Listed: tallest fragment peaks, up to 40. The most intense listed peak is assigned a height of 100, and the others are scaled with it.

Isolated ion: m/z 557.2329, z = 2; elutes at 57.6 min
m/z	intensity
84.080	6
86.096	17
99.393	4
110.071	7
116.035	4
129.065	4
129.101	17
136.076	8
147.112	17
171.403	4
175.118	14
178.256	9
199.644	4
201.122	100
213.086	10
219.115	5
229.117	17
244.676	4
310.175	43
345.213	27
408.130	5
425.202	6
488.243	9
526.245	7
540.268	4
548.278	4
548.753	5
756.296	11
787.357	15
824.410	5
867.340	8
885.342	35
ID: DIEDDTN[Deamidated]YK [0.99]
Mods: deamidation on N7 | Mass error: +0.3 ppm | Explained intensity: 67% | Bonds covered: 6 of 8 | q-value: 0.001 | Precursor neutral mass: 1112.451 Da | Residues whose order the peaks leave open: D1-I2
Peak identities:
mz,ion
84.080,immonium K-NH3
86.096,immonium L/I
129.101,y1-H2O
136.076,immonium Y
147.112,y1
201.122,a2
229.117,b2
310.175,y2
425.202,y3
526.245,y4
756.296,y6
867.340,y7-H2O
885.342,y7

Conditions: Recorded for this sample: organism: Saccharomyces cerevisiae. enzyme=trypsin. Fragmentation was done with HCD.